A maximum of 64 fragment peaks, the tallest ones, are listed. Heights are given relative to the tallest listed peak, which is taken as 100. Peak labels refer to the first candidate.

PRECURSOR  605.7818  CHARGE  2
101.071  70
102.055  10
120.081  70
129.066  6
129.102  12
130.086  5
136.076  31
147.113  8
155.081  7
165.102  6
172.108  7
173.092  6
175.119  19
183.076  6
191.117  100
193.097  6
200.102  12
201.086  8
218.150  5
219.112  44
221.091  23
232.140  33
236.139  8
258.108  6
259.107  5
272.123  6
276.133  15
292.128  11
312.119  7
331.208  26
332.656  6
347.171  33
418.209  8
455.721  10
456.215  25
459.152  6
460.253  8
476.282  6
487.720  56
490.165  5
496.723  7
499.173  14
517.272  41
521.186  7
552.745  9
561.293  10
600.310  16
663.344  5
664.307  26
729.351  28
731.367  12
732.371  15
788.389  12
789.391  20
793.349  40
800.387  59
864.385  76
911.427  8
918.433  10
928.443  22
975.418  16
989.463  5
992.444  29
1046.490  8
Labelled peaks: 175.12 is y1, 232.14 is y2, 331.21 is y3, 460.25 is y4, 517.27 is y5, 664.31 is y6, 332.66 is y6++, 793.35 is y7, 864.39 is y8, 992.44 is y9, 496.72 is y9++, 219.11 is b2, 347.17 is b3, 418.21 is b4, 600.31 is y6-CH4SO, 729.35 is y7-CH4SO, 800.39 is y8-CH4SO, 928.44 is y9-CH4SO, 975.42 is y9-NH3, 487.72 is y9-H2O++, 191.12 is a2, 172.11 is int. QA-CO, 173.09 is int. AE-CO, 183.08 is int. AE-H2O, 200.10 is int. QA, 201.09 is int. AE, 276.13 is int. FQ, 101.07 is immonium Q, 102.06 is immonium E, 120.08 is immonium F
First choice: AFQAEM(ox)GEVGR
Probability: 99%
Alternative assignments: none in contention
PTMs: oxidation on M6 | Formula: C50H79N15O18S | Matched intensity: 72% | Backbone bonds with an ion: 9 of 10 | Stretches of unproven order: A1-F2

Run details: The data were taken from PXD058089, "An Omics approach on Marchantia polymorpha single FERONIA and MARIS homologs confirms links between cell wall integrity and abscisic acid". Sample species: Marchantia polymorpha. Recorded for this sample: run type: fraction series; material: thallus with rhizoids; pooled conditions: Tak-1, Tak-2, Mpfer-1, Mpmri-1; extract: strong cation exchange fractionation; fraction: SCX fraction 5. Protease for the digest: trypsin. MS instrument: Q Exactive Plus | fragmentation: HCD.